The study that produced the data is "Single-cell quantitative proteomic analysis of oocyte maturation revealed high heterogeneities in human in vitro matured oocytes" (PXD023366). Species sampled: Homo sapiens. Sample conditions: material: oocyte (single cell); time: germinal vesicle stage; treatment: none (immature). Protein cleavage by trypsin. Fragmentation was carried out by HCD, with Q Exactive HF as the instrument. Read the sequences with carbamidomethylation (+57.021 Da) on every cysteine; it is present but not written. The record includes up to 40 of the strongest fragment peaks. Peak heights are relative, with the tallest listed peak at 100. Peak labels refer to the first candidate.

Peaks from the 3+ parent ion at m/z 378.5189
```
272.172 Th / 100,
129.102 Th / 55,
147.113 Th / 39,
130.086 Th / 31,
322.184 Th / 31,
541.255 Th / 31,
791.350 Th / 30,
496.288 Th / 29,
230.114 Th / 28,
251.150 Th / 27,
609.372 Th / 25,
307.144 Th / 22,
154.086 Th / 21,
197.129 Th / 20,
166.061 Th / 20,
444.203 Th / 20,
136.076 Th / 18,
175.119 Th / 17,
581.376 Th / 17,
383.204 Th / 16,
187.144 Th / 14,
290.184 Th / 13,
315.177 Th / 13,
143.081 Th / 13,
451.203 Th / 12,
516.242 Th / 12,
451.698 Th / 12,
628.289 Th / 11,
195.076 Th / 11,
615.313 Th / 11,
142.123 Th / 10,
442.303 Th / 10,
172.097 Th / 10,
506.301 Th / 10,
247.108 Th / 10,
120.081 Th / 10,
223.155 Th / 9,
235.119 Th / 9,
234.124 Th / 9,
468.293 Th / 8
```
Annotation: 147.113: y1 +K | 307.144: y2 +C | 444.203: y3 +H | 541.255: y4 +P | 628.289: y5 +S | 791.350: y6 +Y | 129.102: y1-H2O | 130.086: y1-NH3 | 451.203: y7-H2O 2+ | 451.698: y7-NH3 2+ | 197.129: b2-H2O | 187.144: a2 | 136.076: imm(Y)
ID: ITQYSPHCK [99%]
Mods: only the fixed ones | Calculated mass: 1132.5335 Da | Intensity explained: 39% | Backbone bonds with an ion: 6 of 8 | Protein match: L-lactate dehydrogenase A-like 6A (LDHAL6A, Q6ZMR3)